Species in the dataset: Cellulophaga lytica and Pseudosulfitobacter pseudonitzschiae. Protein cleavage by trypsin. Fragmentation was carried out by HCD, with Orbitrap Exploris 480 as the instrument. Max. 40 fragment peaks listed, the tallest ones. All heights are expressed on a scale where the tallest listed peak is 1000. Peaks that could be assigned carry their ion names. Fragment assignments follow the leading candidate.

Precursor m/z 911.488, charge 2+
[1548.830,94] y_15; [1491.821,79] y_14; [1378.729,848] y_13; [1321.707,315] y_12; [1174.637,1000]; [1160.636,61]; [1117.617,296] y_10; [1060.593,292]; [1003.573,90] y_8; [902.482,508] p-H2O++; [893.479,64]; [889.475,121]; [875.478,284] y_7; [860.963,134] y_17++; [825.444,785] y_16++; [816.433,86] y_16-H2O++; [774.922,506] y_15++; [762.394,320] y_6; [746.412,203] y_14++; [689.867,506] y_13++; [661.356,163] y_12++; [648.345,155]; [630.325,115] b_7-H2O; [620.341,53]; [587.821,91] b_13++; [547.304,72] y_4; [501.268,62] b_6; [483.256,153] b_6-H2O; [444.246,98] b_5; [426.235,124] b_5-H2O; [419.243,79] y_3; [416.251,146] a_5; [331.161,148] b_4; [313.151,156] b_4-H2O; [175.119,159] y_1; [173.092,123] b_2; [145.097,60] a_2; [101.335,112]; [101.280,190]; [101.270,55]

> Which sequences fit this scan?
TATGLGFGGGKINTQMLR (99%)

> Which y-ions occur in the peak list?
y1, y3, y4, y6, y7, y8, y10, y12, y13, y14, y15, y16 and y17.

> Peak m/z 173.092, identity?
The ion at m/z 173.092 is b_2, corresponding to the first 2 residues (TA), charge 1+.